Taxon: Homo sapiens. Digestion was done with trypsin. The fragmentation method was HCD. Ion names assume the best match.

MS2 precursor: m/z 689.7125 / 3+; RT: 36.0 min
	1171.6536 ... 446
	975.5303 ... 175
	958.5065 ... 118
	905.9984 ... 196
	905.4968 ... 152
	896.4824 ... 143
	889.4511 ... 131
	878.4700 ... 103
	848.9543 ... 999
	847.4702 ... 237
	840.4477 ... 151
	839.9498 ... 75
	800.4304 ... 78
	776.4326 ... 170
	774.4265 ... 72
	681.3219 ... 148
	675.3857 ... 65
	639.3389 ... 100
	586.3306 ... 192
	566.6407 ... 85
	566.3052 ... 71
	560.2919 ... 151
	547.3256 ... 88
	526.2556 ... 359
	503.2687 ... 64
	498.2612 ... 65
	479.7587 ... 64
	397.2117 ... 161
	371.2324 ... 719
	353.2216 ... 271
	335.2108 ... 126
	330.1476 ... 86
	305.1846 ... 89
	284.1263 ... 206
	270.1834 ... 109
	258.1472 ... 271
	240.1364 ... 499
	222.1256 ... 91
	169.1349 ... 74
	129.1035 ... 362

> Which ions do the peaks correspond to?
* 305.1846 = y3+
* 547.3256 = y5+
* 675.3857 = y6+
* 776.4326 = y7+
* 847.4702 = y8+
* 975.5303 = y9+
* 1171.6536 = y11+
* 586.3306 = y11++
* 800.4304 = y15++
* 848.9543 = y16++
* 566.3052 = y16+++
* 905.4968 = y17++
* 258.1472 = b2+
* 371.2324 = b3+
* 896.4824 = b8+
* 129.1035 = y1-H2O+
* 958.5065 = y9-NH3+
* 479.7587 = y9-NH3++
* 839.9498 = y16-H2O++
* 840.4477 = y16-NH3++
* 240.1364 = b2-H2O+
* 353.2216 = b3-H2O+
* 878.4700 = b8-H2O+
* 284.1263 = int(PGE)
* 397.2117 = int(LPGE)
* 526.2556 = int(PGELE)
* 566.6407 = y16+++ isotope
* 905.9984 = y17++ isotope

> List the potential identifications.
EKLPGELEPVQATQNKTGK
Certainty: confident, 99%